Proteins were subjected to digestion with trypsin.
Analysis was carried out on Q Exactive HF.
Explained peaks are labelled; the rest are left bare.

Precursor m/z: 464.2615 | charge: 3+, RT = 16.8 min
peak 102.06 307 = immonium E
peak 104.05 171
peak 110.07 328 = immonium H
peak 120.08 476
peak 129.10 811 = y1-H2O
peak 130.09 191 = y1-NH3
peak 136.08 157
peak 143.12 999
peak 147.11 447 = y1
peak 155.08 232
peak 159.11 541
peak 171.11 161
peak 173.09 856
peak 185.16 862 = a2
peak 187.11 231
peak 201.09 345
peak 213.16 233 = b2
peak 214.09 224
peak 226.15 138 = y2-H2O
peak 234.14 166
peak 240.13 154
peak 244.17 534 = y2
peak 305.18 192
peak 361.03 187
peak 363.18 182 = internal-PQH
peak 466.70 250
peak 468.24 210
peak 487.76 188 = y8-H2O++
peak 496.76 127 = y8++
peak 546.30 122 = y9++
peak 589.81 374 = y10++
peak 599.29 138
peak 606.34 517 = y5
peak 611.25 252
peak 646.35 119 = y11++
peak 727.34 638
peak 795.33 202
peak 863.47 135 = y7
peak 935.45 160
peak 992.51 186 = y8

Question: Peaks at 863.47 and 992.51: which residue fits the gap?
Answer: The gap equals 129.04 and corresponds to glutamate (E), which has a residue mass of 129.04.

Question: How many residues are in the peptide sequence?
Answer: Residues: 12.

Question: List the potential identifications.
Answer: VLSVEEKPQHPK [99%]